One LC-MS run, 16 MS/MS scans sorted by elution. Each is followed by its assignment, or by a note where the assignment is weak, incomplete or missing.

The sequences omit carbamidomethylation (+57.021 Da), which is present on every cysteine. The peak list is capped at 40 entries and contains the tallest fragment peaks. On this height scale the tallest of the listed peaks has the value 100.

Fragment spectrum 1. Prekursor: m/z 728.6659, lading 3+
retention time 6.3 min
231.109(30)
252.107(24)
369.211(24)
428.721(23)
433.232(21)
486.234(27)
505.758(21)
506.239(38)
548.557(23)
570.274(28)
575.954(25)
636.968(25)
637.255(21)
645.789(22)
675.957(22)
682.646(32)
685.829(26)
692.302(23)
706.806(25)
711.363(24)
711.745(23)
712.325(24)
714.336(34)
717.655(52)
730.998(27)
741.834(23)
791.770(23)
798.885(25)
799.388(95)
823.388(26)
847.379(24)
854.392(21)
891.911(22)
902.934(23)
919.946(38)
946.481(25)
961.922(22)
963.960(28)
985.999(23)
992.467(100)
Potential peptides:
#1 NSGSNQGLGGASGSHTHTTTANK, low, 60%
#2 none of these, low, 40%
What each peak is:
231.109(30) "a3"
252.107(24) "unknown"
369.211(24) "unknown"
428.721(23) "unknown"
433.232(21) "unknown"
486.234(27) "unknown"
505.758(21) "y9(2+)"
506.239(38) "unknown"
548.557(23) "unknown"
570.274(28) "unknown"
575.954(25) "unknown"
636.968(25) "unknown"
637.255(21) "unknown"
645.789(22) "unknown"
675.957(22) "unknown"
682.646(32) "unknown"
685.829(26) "unknown"
692.302(23) "unknown"
706.806(25) "b16(2+)"
711.363(24) "unknown"
711.745(23) "unknown"
712.325(24) "unknown"
714.336(34) "unknown"
717.655(52) "unknown"
730.998(27) "unknown"
741.834(23) "unknown"
791.770(23) "unknown"
798.885(25) "y17(2+)"
799.388(95) "unknown"
823.388(26) "unknown"
847.379(24) "unknown"
854.392(21) "b10-H2O"
891.911(22) "unknown"
902.934(23) "unknown"
919.946(38) "y19(2+)"
946.481(25) "unknown"
961.922(22) "unknown"
963.960(28) "unknown"
985.999(23) "unknown"
992.467(100) "unknown"

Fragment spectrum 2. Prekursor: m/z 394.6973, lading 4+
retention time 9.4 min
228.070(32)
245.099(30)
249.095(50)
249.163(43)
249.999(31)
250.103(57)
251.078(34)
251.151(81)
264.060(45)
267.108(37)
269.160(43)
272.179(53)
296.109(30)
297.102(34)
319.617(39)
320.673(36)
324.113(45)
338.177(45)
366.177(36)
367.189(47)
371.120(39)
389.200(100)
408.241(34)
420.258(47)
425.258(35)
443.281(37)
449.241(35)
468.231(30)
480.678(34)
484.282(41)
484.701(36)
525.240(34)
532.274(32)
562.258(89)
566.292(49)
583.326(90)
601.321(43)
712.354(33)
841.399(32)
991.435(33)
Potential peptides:
#1 EHPEDQDKLSHLK, low, 60%
#2 none of these, low, 40%
What each peak is:
228.070(32) "unknown"
245.099(30) "unknown"
249.095(50) "b2-H2O"
249.163(43) "unknown"
249.999(31) "unknown"
250.103(57) "unknown"
251.078(34) "unknown"
251.151(81) "unknown"
264.060(45) "unknown"
267.108(37) "b2"
269.160(43) "unknown"
272.179(53) "unknown"
296.109(30) "unknown"
297.102(34) "unknown"
319.617(39) "unknown"
320.673(36) "unknown"
324.113(45) "unknown"
338.177(45) "unknown"
366.177(36) "unknown"
367.189(47) "unknown"
371.120(39) "unknown"
389.200(100) "unknown"
408.241(34) "unknown"
420.258(47) "unknown"
425.258(35) "unknown"
443.281(37) "unknown"
449.241(35) "unknown"
468.231(30) "unknown"
480.678(34) "unknown"
484.282(41) "y4"
484.701(36) "unknown"
525.240(34) "unknown"
532.274(32) "unknown"
562.258(89) "unknown"
566.292(49) "unknown"
583.326(90) "unknown"
601.321(43) "unknown"
712.354(33) "unknown"
841.399(32) "unknown"
991.435(33) "unknown"

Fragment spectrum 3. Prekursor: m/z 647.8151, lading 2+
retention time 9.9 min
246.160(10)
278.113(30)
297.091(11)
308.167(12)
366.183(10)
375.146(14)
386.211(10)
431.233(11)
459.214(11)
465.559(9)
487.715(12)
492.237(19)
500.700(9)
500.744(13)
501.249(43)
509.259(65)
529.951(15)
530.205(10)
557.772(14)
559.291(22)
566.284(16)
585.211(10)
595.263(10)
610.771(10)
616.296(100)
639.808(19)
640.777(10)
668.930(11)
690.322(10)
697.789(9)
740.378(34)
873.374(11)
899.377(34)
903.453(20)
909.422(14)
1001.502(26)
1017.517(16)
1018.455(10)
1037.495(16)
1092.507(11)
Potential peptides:
#1 YNPYTNRPNR, fairly high, 90%
What each peak is:
246.160(10) "unknown"
278.113(30) "b2"
297.091(11) "unknown"
308.167(12) "unknown"
366.183(10) "unknown"
375.146(14) "unknown"
386.211(10) "y3"
431.233(11) "unknown"
459.214(11) "unknown"
465.559(9) "unknown"
487.715(12) "unknown"
492.237(19) "unknown"
500.700(9) "unknown"
500.744(13) "y8-NH3(2+)"
501.249(43) "unknown"
509.259(65) "y8(2+)"
529.951(15) "unknown"
530.205(10) "unknown"
557.772(14) "y9-NH3(2+)"
559.291(22) "unknown"
566.284(16) "y9(2+)"
585.211(10) "unknown"
595.263(10) "unknown"
610.771(10) "unknown"
616.296(100) "unknown"
639.808(19) "unknown"
640.777(10) "unknown"
668.930(11) "unknown"
690.322(10) "unknown"
697.789(9) "unknown"
740.378(34) "y6-NH3"
873.374(11) "unknown"
899.377(34) "unknown"
903.453(20) "y7-NH3"
909.422(14) "b7"
1001.502(26) "unknown"
1017.517(16) "y8"
1018.455(10) "unknown"
1037.495(16) "unknown"
1092.507(11) "unknown"

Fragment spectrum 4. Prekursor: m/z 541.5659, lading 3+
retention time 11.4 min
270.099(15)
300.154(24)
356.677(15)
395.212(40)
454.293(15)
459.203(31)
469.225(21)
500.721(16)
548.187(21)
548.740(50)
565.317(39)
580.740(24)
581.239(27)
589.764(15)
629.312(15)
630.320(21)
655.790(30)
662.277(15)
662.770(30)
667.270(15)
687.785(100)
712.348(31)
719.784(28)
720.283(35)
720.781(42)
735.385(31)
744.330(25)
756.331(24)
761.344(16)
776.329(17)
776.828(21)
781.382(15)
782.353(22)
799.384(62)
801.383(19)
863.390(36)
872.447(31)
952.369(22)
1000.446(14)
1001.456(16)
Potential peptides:
#1 ALDYCHSM[Oxidation]GIM[Oxidation]HR, high, 99%
What each peak is:
270.099(15) "unknown"
300.154(24) "b3"
356.677(15) "unknown"
395.212(40) "y3-CH4SO"
454.293(15) "unknown"
459.203(31) "unknown"
469.225(21) "unknown"
500.721(16) "y8(2+)"
548.187(21) "unknown"
548.740(50) "y9-CH4SO(2+)"
565.317(39) "y5-CH4SO"
580.740(24) "y9(2+)"
581.239(27) "y9(2+)+i"
589.764(15) "unknown"
629.312(15) "y5"
630.320(21) "unknown"
655.790(30) "unknown"
662.277(15) "y10(2+)"
662.770(30) "unknown"
667.270(15) "unknown"
687.785(100) "y11-CH4SO(2+)"
712.348(31) "unknown"
719.784(28) "y11(2+)"
720.283(35) "y11(2+)+i"
720.781(42) "y11(2+)+2i"
735.385(31) "unknown"
744.330(25) "y12-CH4SO(2+)"
756.331(24) "unknown"
761.344(16) "unknown"
776.329(17) "y12(2+)"
776.828(21) "y12(2+)+i"
781.382(15) "unknown"
782.353(22) "unknown"
799.384(62) "y7-CH4SO"
801.383(19) "unknown"
863.390(36) "y7"
872.447(31) "unknown"
952.369(22) "unknown"
1000.446(14) "y8"
1001.456(16) "y8+i"

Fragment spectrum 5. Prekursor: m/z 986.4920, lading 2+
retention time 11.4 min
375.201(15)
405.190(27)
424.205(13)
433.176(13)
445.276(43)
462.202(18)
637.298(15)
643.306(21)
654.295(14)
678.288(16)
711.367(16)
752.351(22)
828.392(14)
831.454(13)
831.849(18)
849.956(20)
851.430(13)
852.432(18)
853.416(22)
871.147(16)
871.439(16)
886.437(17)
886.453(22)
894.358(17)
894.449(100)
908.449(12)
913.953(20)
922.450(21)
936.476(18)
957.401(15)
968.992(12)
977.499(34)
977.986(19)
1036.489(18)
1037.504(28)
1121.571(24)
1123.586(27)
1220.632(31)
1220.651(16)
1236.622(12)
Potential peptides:
#1 SPHTTEVVGGAPQHEQIGK, fairly high, 90%
What each peak is:
375.201(15) "unknown"
405.190(27) "b4-H2O"
424.205(13) "unknown"
433.176(13) "unknown"
445.276(43) "y4"
462.202(18) "unknown"
637.298(15) "unknown"
643.306(21) "unknown"
654.295(14) "unknown"
678.288(16) "unknown"
711.367(16) "y6"
752.351(22) "b7"
828.392(14) "b16(2+)"
831.454(13) "unknown"
831.849(18) "unknown"
849.956(20) "unknown"
851.430(13) "b8"
852.432(18) "unknown"
853.416(22) "unknown"
871.147(16) "unknown"
871.439(16) "unknown"
886.437(17) "unknown"
886.453(22) "unknown"
894.358(17) "unknown"
894.449(100) "y17(2+)"
908.449(12) "b9"
913.953(20) "unknown"
922.450(21) "unknown"
936.476(18) "y8"
957.401(15) "unknown"
968.992(12) "unknown"
977.499(34) "p-H2O(2+)"
977.986(19) "p-NH3(2+)"
1036.489(18) "b11"
1037.504(28) "unknown"
1121.571(24) "y11"
1123.586(27) "unknown"
1220.632(31) "y12"
1220.651(16) "unknown"
1236.622(12) "unknown"

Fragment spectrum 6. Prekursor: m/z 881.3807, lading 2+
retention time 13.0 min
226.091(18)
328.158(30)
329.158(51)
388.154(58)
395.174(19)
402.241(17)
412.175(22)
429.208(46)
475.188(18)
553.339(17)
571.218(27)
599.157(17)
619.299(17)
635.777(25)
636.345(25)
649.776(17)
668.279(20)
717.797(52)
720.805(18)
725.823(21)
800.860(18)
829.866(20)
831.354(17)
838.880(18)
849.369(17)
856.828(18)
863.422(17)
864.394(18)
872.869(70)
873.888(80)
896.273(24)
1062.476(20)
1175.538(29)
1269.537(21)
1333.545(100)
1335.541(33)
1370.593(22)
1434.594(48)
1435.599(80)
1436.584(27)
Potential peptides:
#1 NNVTPDM[Oxidation]MEEM[Oxidation]YKK, very low, 20%
#2 NNVTPDMM[Oxidation]EEM[Oxidation]YKK, very low, 20%
#3 NNVTPDM[Oxidation]M[Oxidation]EEMYKK, very low, 15%
#4 none of these, low, 45%
What each peak is for the leading candidate:
226.091(18) "unknown"
328.158(30) "b3"
329.158(51) "unknown"
388.154(58) "unknown"
395.174(19) "unknown"
402.241(17) "unknown"
412.175(22) "b4-NH3"
429.208(46) "b4"
475.188(18) "unknown"
553.339(17) "unknown"
571.218(27) "unknown"
599.157(17) "unknown"
619.299(17) "unknown"
635.777(25) "unknown"
636.345(25) "unknown"
649.776(17) "unknown"
668.279(20) "unknown"
717.797(52) "y11(2+)"
720.805(18) "unknown"
725.823(21) "unknown"
800.860(18) "unknown"
829.866(20) "unknown"
831.354(17) "unknown"
838.880(18) "unknown"
849.369(17) "unknown"
856.828(18) "unknown"
863.422(17) "unknown"
864.394(18) "unknown"
872.869(70) "p-NH3(2+)"
873.888(80) "unknown"
896.273(24) "unknown"
1062.476(20) "unknown"
1175.538(29) "unknown"
1269.537(21) "y10-CH4SO"
1333.545(100) "y10"
1335.541(33) "unknown"
1370.593(22) "y11-CH4SO"
1434.594(48) "y11"
1435.599(80) "y11+i"
1436.584(27) "unknown"

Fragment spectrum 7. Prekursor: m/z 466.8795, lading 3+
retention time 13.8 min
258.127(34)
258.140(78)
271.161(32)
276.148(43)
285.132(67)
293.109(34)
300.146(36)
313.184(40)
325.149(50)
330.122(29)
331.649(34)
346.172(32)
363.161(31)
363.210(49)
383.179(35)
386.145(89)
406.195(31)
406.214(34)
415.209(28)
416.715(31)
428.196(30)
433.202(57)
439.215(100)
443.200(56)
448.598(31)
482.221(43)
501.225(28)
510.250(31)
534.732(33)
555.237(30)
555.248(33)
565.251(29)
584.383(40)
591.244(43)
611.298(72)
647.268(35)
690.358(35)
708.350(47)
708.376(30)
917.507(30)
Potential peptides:
#1 TM[Oxidation]HFGTPTAYEK, fairly high, 90%
What each peak is:
258.127(34) "unknown"
258.140(78) "y2-H2O"
271.161(32) "unknown"
276.148(43) "unknown"
285.132(67) "unknown"
293.109(34) "unknown"
300.146(36) "unknown"
313.184(40) "unknown"
325.149(50) "unknown"
330.122(29) "unknown"
331.649(34) "unknown"
346.172(32) "unknown"
363.161(31) "unknown"
363.210(49) "unknown"
383.179(35) "unknown"
386.145(89) "b3"
406.195(31) "unknown"
406.214(34) "unknown"
415.209(28) "unknown"
416.715(31) "unknown"
428.196(30) "unknown"
433.202(57) "PTAY internal"
439.215(100) "y3"
443.200(56) "HFGT internal"
448.598(31) "unknown"
482.221(43) "unknown"
501.225(28) "unknown"
510.250(31) "y4"
534.732(33) "unknown"
555.237(30) "unknown"
555.248(33) "unknown"
565.251(29) "unknown"
584.383(40) "unknown"
591.244(43) "unknown"
611.298(72) "y5"
647.268(35) "unknown"
690.358(35) "unknown"
708.350(47) "y6"
708.376(30) "unknown"
917.507(30) "unknown"

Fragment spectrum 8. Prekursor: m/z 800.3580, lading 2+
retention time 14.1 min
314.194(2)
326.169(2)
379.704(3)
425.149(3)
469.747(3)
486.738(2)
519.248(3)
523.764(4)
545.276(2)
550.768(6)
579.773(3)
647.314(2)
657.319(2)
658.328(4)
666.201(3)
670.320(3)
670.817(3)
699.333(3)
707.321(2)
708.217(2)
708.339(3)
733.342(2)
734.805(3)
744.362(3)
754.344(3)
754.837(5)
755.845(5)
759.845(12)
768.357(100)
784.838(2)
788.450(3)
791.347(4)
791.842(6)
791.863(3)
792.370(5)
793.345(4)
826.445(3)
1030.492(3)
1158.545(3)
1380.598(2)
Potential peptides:
#1 NM[Oxidation]YEEEINETRR, fairly high, 90%
What each peak is:
314.194(2) "y2-NH3"
326.169(2) "unknown"
379.704(3) "unknown"
425.149(3) "b3"
469.747(3) "unknown"
486.738(2) "unknown"
519.248(3) "unknown"
523.764(4) "y8(2+)"
545.276(2) "unknown"
550.768(6) "unknown"
579.773(3) "y9-NH3(2+)"
647.314(2) "unknown"
657.319(2) "unknown"
658.328(4) "y5-NH3"
666.201(3) "b5-NH3"
670.320(3) "unknown"
670.817(3) "unknown"
699.333(3) "unknown"
707.321(2) "unknown"
708.217(2) "unknown"
708.339(3) "unknown"
733.342(2) "unknown"
734.805(3) "unknown"
744.362(3) "unknown"
754.344(3) "unknown"
754.837(5) "unknown"
755.845(5) "unknown"
759.845(12) "unknown"
768.357(100) "p-CH4SO(2+)"
784.838(2) "unknown"
788.450(3) "y6"
791.347(4) "p-H2O(2+)"
791.842(6) "p-NH3(2+)"
791.863(3) "unknown"
792.370(5) "unknown"
793.345(4) "unknown"
826.445(3) "unknown"
1030.492(3) "unknown"
1158.545(3) "y9-NH3"
1380.598(2) "unknown"

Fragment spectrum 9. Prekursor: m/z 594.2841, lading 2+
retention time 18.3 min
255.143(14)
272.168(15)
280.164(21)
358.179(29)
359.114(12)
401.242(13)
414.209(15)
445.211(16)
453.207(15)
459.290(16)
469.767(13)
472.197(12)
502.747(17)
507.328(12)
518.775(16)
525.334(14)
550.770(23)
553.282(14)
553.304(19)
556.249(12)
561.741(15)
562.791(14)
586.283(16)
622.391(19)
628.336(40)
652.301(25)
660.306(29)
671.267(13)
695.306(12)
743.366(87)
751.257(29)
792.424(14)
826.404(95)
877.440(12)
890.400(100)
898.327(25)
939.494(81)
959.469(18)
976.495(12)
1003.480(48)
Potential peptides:
#1 SPLM[Oxidation]DENLPR, high, 99%
What each peak is:
255.143(14) "y2-NH3"
272.168(15) "y2"
280.164(21) "b3-H2O"
358.179(29) "PLM[Oxidation] internal"
359.114(12) "unknown"
401.242(13) "unknown"
414.209(15) "unknown"
445.211(16) "b4"
453.207(15) "unknown"
459.290(16) "unknown"
469.767(13) "unknown"
472.197(12) "unknown"
502.747(17) "unknown"
507.328(12) "unknown"
518.775(16) "y9-CH4SO(2+)"
525.334(14) "unknown"
550.770(23) "y9(2+)"
553.282(14) "unknown"
553.304(19) "unknown"
556.249(12) "unknown"
561.741(15) "unknown"
562.791(14) "unknown"
586.283(16) "unknown"
622.391(19) "unknown"
628.336(40) "y5"
652.301(25) "unknown"
660.306(29) "unknown"
671.267(13) "b6-H2O"
695.306(12) "unknown"
743.366(87) "y6"
751.257(29) "unknown"
792.424(14) "unknown"
826.404(95) "y7-CH4SO"
877.440(12) "unknown"
890.400(100) "y7"
898.327(25) "unknown"
939.494(81) "unknown"
959.469(18) "unknown"
976.495(12) "unknown"
1003.480(48) "y8"

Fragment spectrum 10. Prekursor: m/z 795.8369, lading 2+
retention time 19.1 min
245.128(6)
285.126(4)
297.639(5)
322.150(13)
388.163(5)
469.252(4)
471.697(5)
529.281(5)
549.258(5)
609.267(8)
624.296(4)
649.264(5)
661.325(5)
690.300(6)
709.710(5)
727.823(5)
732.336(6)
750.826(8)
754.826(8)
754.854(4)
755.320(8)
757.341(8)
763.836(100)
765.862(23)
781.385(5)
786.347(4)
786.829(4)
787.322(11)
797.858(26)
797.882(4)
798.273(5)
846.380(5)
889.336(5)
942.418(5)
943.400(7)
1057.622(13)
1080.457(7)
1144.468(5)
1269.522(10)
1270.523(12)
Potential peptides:
#1 FPAMSDAYDRDM[Oxidation]R, fairly high, 90%
What each peak is:
245.128(6) "b2"
285.126(4) "unknown"
297.639(5) "unknown"
322.150(13) "y2"
388.163(5) "unknown"
469.252(4) "unknown"
471.697(5) "unknown"
529.281(5) "y4-CH4SO"
549.258(5) "unknown"
609.267(8) "unknown"
624.296(4) "unknown"
649.264(5) "b6"
661.325(5) "unknown"
690.300(6) "y5-H2O"
709.710(5) "unknown"
727.823(5) "unknown"
732.336(6) "unknown"
750.826(8) "unknown"
754.826(8) "unknown"
754.854(4) "unknown"
755.320(8) "unknown"
757.341(8) "unknown"
763.836(100) "p-CH4SO(2+)"
765.862(23) "unknown"
781.385(5) "unknown"
786.347(4) "unknown"
786.829(4) "p-H2O(2+)"
787.322(11) "p-NH3(2+)"
797.858(26) "unknown"
797.882(4) "unknown"
798.273(5) "unknown"
846.380(5) "unknown"
889.336(5) "unknown"
942.418(5) "y7"
943.400(7) "unknown"
1057.622(13) "unknown"
1080.457(7) "unknown"
1144.468(5) "y9"
1269.522(10) "b11"
1270.523(12) "b11+i"

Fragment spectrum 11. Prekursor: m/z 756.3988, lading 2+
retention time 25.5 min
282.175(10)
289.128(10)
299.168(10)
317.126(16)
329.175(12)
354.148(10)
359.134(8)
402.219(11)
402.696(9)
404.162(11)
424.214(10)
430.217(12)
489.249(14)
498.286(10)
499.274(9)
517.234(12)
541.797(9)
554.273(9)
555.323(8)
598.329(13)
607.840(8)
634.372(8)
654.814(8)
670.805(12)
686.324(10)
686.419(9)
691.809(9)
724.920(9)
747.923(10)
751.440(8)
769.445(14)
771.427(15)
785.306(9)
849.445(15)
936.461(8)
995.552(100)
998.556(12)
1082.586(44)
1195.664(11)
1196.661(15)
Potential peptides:
#1 AGGMLSPETLTGIHK, fairly high, 90%
What each peak is:
282.175(10) "unknown"
289.128(10) "unknown"
299.168(10) "unknown"
317.126(16) "b4"
329.175(12) "unknown"
354.148(10) "unknown"
359.134(8) "unknown"
402.219(11) "unknown"
402.696(9) "unknown"
404.162(11) "unknown"
424.214(10) "unknown"
430.217(12) "b5"
489.249(14) "a6"
498.286(10) "y9(2+)"
499.274(9) "unknown"
517.234(12) "b6"
541.797(9) "y10(2+)"
554.273(9) "unknown"
555.323(8) "y5"
598.329(13) "y11(2+)"
607.840(8) "unknown"
634.372(8) "unknown"
654.814(8) "unknown"
670.805(12) "unknown"
686.324(10) "unknown"
686.419(9) "unknown"
691.809(9) "unknown"
724.920(9) "unknown"
747.923(10) "unknown"
751.440(8) "y7-H2O"
769.445(14) "y7"
771.427(15) "unknown"
785.306(9) "unknown"
849.445(15) "unknown"
936.461(8) "unknown"
995.552(100) "y9"
998.556(12) "unknown"
1082.586(44) "y10"
1195.664(11) "y11"
1196.661(15) "y11+i"

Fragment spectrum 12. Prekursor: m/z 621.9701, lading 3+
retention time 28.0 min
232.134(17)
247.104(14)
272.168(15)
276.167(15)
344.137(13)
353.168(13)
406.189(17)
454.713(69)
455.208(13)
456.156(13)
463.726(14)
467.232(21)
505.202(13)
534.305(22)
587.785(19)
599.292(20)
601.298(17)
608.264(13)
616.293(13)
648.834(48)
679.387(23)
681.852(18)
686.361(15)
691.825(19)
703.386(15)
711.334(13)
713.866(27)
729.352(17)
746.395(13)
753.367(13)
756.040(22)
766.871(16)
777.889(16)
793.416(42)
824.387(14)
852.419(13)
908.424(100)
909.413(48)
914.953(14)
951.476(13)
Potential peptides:
#1 FGSFEIFKPPDEHTGR, fairly high, 90%
What each peak is:
232.134(17) "unknown"
247.104(14) "unknown"
272.168(15) "unknown"
276.167(15) "unknown"
344.137(13) "unknown"
353.168(13) "unknown"
406.189(17) "y7(2+)"
454.713(69) "y8(2+)"
455.208(13) "unknown"
456.156(13) "unknown"
463.726(14) "unknown"
467.232(21) "unknown"
505.202(13) "unknown"
534.305(22) "unknown"
587.785(19) "unknown"
599.292(20) "y5"
601.298(17) "unknown"
608.264(13) "unknown"
616.293(13) "p-NH3(3+)"
648.834(48) "y11(2+)"
679.387(23) "unknown"
681.852(18) "unknown"
686.361(15) "unknown"
691.825(19) "unknown"
703.386(15) "unknown"
711.334(13) "unknown"
713.866(27) "unknown"
729.352(17) "unknown"
746.395(13) "unknown"
753.367(13) "unknown"
756.040(22) "unknown"
766.871(16) "unknown"
777.889(16) "y13-H2O(2+)"
793.416(42) "unknown"
824.387(14) "unknown"
852.419(13) "unknown"
908.424(100) "y8"
909.413(48) "unknown"
914.953(14) "unknown"
951.476(13) "unknown"

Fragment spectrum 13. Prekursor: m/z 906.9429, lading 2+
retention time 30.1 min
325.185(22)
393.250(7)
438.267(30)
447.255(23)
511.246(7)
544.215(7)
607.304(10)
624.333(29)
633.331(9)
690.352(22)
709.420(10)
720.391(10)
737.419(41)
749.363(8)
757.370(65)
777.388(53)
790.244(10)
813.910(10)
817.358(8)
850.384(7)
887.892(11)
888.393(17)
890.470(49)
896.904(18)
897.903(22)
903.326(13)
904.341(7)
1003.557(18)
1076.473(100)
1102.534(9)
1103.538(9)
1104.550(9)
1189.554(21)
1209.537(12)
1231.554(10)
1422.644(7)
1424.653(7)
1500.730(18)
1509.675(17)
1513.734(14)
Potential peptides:
#1 GEIPNLLPEGSVDEDTK, fairly high, 90%
What each peak is:
325.185(22) "IPN internal"
393.250(7) "unknown"
438.267(30) "IPNL internal"
447.255(23) "unknown"
511.246(7) "b5"
544.215(7) "unknown"
607.304(10) "b6-NH3"
624.333(29) "b6"
633.331(9) "unknown"
690.352(22) "unknown"
709.420(10) "a7"
720.391(10) "b7-NH3"
737.419(41) "b7"
749.363(8) "unknown"
757.370(65) "y14(2+)"
777.388(53) "unknown"
790.244(10) "unknown"
813.910(10) "y15(2+)"
817.358(8) "unknown"
850.384(7) "y8"
887.892(11) "unknown"
888.393(17) "unknown"
890.470(49) "unknown"
896.904(18) "unknown"
897.903(22) "unknown"
903.326(13) "unknown"
904.341(7) "unknown"
1003.557(18) "unknown"
1076.473(100) "y10"
1102.534(9) "unknown"
1103.538(9) "unknown"
1104.550(9) "unknown"
1189.554(21) "y11"
1209.537(12) "unknown"
1231.554(10) "unknown"
1422.644(7) "unknown"
1424.653(7) "unknown"
1500.730(18) "unknown"
1509.675(17) "unknown"
1513.734(14) "y14"

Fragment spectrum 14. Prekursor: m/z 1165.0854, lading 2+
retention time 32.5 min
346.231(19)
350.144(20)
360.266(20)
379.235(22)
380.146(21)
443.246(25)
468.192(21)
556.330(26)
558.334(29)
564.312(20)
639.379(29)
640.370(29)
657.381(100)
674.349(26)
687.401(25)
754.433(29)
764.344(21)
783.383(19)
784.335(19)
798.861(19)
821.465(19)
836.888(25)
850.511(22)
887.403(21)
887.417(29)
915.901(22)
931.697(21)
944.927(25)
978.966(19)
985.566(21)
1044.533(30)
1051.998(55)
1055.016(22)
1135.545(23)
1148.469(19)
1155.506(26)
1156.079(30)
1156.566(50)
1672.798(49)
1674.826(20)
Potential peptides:
#1 LLESLTPLCEEDNQAQEIVK, fairly high, 90%
What each peak is:
346.231(19) "unknown"
350.144(20) "unknown"
360.266(20) "unknown"
379.235(22) "unknown"
380.146(21) "unknown"
443.246(25) "b4"
468.192(21) "unknown"
556.330(26) "b5"
558.334(29) "unknown"
564.312(20) "unknown"
639.379(29) "b6-H2O"
640.370(29) "unknown"
657.381(100) "b6"
674.349(26) "unknown"
687.401(25) "y6"
754.433(29) "b7"
764.344(21) "unknown"
783.383(19) "unknown"
784.335(19) "unknown"
798.861(19) "unknown"
821.465(19) "unknown"
836.888(25) "y14(2+)"
850.511(22) "unknown"
887.403(21) "unknown"
887.417(29) "y15(2+)"
915.901(22) "unknown"
931.697(21) "unknown"
944.927(25) "unknown"
978.966(19) "y17-NH3(2+)"
985.566(21) "unknown"
1044.533(30) "y9"
1051.998(55) "y18(2+)"
1055.016(22) "unknown"
1135.545(23) "unknown"
1148.469(19) "unknown"
1155.506(26) "unknown"
1156.079(30) "p-H2O(2+)"
1156.566(50) "p-NH3(2+)"
1672.798(49) "y14"
1674.826(20) "unknown"

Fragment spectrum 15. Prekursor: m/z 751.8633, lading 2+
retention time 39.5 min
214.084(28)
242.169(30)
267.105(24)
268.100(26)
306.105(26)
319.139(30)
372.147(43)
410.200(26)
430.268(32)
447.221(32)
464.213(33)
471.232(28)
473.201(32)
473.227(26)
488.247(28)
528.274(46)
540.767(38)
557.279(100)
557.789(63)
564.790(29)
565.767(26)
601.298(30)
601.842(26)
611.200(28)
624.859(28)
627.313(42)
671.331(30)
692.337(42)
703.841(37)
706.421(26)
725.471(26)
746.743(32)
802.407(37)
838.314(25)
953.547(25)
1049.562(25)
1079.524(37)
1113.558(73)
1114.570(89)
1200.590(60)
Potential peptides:
#1 SGSASPM[Oxidation]DLLAYFK, low, 60%
#2 none of these, low, 40%
What each peak is:
214.084(28) "b3-H2O"
242.169(30) "unknown"
267.105(24) "unknown"
268.100(26) "unknown"
306.105(26) "unknown"
319.139(30) "unknown"
372.147(43) "b5-H2O"
410.200(26) "unknown"
430.268(32) "unknown"
447.221(32) "unknown"
464.213(33) "unknown"
471.232(28) "unknown"
473.201(32) "unknown"
473.227(26) "unknown"
488.247(28) "unknown"
528.274(46) "y4"
540.767(38) "unknown"
557.279(100) "y9(2+)"
557.789(63) "unknown"
564.790(29) "unknown"
565.767(26) "unknown"
601.298(30) "unknown"
601.842(26) "unknown"
611.200(28) "unknown"
624.859(28) "unknown"
627.313(42) "y11-H2O(2+)"
671.331(30) "y12-NH3(2+)"
692.337(42) "unknown"
703.841(37) "unknown"
706.421(26) "unknown"
725.471(26) "unknown"
746.743(32) "unknown"
802.407(37) "unknown"
838.314(25) "unknown"
953.547(25) "unknown"
1049.562(25) "y9-CH4SO"
1079.524(37) "unknown"
1113.558(73) "y9"
1114.570(89) "y9+i"
1200.590(60) "y10"

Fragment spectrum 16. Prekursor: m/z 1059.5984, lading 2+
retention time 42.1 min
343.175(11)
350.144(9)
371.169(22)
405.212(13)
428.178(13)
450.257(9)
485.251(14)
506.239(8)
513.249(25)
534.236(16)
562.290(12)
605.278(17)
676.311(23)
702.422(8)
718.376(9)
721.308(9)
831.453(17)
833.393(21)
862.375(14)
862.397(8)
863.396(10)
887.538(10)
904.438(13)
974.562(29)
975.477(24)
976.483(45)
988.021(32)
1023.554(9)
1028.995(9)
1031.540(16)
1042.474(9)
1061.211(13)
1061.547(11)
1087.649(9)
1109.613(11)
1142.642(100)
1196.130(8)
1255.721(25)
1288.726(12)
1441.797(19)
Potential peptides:
#1 KFEAEILEAISSNSVVIIR, fairly high, 90%
What each peak is:
343.175(11) "unknown"
350.144(9) "unknown"
371.169(22) "unknown"
405.212(13) "b3"
428.178(13) "unknown"
450.257(9) "unknown"
485.251(14) "unknown"
506.239(8) "unknown"
513.249(25) "unknown"
534.236(16) "unknown"
562.290(12) "unknown"
605.278(17) "unknown"
676.311(23) "unknown"
702.422(8) "unknown"
718.376(9) "b6"
721.308(9) "unknown"
831.453(17) "b7"
833.393(21) "unknown"
862.375(14) "unknown"
862.397(8) "unknown"
863.396(10) "unknown"
887.538(10) "y8"
904.438(13) "unknown"
974.562(29) "y9"
975.477(24) "unknown"
976.483(45) "unknown"
988.021(32) "unknown"
1023.554(9) "unknown"
1028.995(9) "unknown"
1031.540(16) "b9"
1042.474(9) "unknown"
1061.211(13) "unknown"
1061.547(11) "unknown"
1087.649(9) "y10"
1109.613(11) "unknown"
1142.642(100) "unknown"
1196.130(8) "unknown"
1255.721(25) "unknown"
1288.726(12) "unknown"
1441.797(19) "unknown"
Likely co-fragmented peptide: AAPCIYWLPLTESQIVQK, charge 2, m/z 1059.06; its peaks: b5 513.249, b6 676.311, b7 862.397, b8 975.477, y10 1142.642, y11 1255.721, y12 1441.797

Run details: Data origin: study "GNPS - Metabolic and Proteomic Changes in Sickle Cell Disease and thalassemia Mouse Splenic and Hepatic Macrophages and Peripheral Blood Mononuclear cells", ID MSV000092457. Taxonomy: Mus musculus. The study asks how macrophage metabolism and proteome are reprogrammed in two mouse models of beta-globin disorders: Berkeley sickle cell mice (Berk-ss) and beta-thalassemia mice (Hbbth3/+). Both are compared with background C57BL6/J mice. Spleen macrophages, liver macrophages and peripheral blood mononuclear cells were profiled by metabolomics and proteomics. Conditions of this sample: material: spleen macrophages; health: beta-thalassemia; genotype: Hbbth3/+ (heterozygous beta1/beta2 globin deletion). Peptides were generated by digestion with trypsin. Measured on timsTOF Pro 2.